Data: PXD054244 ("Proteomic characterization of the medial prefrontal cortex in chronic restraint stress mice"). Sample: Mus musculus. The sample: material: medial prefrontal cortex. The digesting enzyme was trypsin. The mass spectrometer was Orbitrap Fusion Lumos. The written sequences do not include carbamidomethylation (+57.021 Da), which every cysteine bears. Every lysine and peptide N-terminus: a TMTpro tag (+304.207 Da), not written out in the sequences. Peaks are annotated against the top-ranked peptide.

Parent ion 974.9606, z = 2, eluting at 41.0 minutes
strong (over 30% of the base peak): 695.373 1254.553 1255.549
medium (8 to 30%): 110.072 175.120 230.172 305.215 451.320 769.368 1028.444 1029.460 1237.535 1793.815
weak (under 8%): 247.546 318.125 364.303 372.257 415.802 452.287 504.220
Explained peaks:
mz,ion
175.120,y_1 +R
769.368,y_6
1028.444,y_9 +GSD
1254.553,y_11 +PE
452.287,b_1 +F
695.373,b_4 +GAD
318.125,y_2-NH3
1237.535,y_11-NH3
305.215,tag ion
Top hit: FGADPEGSDLSFSCR
Chance of being right: 90%
Alternative assignments: -
Chemical formula: C77[13C]7H126N20[15N]2O29S; Calculated mass: 1947.8957 Da; Backbone bonds with an ion: 5 of 14; Source protein: Calcium/calmodulin-dependent protein kinase II inhibitor 2 (Camk2n2, Q78WH7); Position in protein: 15-29; Species: Mus musculus; Order not fixed by the main ion series: G2-D4, P5-E6, G7-D9, L10-C14